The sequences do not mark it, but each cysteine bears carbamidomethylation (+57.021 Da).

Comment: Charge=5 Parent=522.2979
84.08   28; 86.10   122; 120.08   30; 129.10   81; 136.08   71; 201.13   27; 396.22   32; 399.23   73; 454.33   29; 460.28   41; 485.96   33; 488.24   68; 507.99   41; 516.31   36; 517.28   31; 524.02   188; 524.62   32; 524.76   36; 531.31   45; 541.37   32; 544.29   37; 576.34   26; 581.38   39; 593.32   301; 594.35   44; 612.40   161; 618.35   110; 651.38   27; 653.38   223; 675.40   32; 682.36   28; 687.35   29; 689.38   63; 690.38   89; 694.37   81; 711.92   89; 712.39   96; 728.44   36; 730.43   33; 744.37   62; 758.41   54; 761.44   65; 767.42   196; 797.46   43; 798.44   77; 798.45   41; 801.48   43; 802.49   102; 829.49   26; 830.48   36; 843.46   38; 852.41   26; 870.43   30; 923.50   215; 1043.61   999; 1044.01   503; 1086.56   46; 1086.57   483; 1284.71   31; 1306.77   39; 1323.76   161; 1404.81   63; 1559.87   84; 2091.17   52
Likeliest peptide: KVIISAPAKGADATVVYGVNHDILR (confidence 90%)
PTMs: none; Error: -0.5 ppm; Bonds covered: 11 of 24; Measured neutral mass: 2606.453 Da; Order not fixed by the main ion series: K1-I4, P7-D12, A13-T14, G18-V19, D22-R25
Ion assignments: 1086.57: y9 | 593.32: y10++ | 653.38: y5 | 923.50: y8 | 767.42: y6 | 612.40: b6 | 1323.76: b14 | 86.10: immonium L/I | 711.92: b15++ | 136.08: immonium Y | 1404.81: b15-H2O | 516.31: y4 | 541.37: b5 | 1284.71: y11 | 454.33: b4 | 84.08: immonium K-NH3 | 576.34: b12++

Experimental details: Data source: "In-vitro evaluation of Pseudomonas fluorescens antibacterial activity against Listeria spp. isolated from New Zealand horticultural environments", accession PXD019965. Species: Pseudomonas fluorescens. Cleaved with trypsin. Measurements were performed with TripleTOF 6600 as the instrument.